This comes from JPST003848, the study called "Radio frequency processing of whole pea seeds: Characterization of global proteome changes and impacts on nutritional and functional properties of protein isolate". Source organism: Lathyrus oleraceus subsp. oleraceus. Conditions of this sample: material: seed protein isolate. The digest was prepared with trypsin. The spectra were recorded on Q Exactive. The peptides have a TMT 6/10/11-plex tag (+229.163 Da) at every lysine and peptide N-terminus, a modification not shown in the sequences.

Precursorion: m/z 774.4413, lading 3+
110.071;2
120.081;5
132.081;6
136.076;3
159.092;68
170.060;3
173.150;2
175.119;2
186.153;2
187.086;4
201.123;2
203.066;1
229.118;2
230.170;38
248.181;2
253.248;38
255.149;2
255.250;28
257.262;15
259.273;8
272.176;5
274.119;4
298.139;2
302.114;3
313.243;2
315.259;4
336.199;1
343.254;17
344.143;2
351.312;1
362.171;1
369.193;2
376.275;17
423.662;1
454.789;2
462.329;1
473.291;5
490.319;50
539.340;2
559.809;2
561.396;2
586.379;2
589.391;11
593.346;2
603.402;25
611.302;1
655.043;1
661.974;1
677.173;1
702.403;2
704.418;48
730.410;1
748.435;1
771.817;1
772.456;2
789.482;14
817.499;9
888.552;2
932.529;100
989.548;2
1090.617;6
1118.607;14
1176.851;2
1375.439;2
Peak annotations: 120.081 -> imm(F), 159.092 -> imm(W), 201.123 -> int. IS, 203.066 -> int. SD, 229.118 -> int. DI, 230.170 -> whole tag, 274.119 -> int. DW-CO, 302.114 -> int. DW, 315.259 -> a1, 343.254 -> b1, 344.143 -> int. DID, 362.171 -> int. FVD, 376.275 -> y1, 462.329 -> a2, 473.291 -> y2-NH3, 490.319 -> b2, 561.396 -> a3, 586.379 -> y3-NH3, 589.391 -> b3, 593.346 -> y8-H2O^2+, 603.402 -> y3, 704.418 -> b4, 772.456 -> y4-NH3, 789.482 -> y4, 817.499 -> b5, 888.552 -> y5, 932.529 -> b6, 1090.617 -> y7, 1118.607 -> b7
ID: IFVDIDWISDVWLNK
Chance of being right: 99%
Modifications: only the fixed ones; Monoisotopic mass: 2320.2873 Da; Precursor mass error: +6.4 ppm; Bonds covered: 12 of 14; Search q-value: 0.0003; Precursor neutral mass: 2320.302 Da; Stretches of unproven order: S9-D10, L13-N14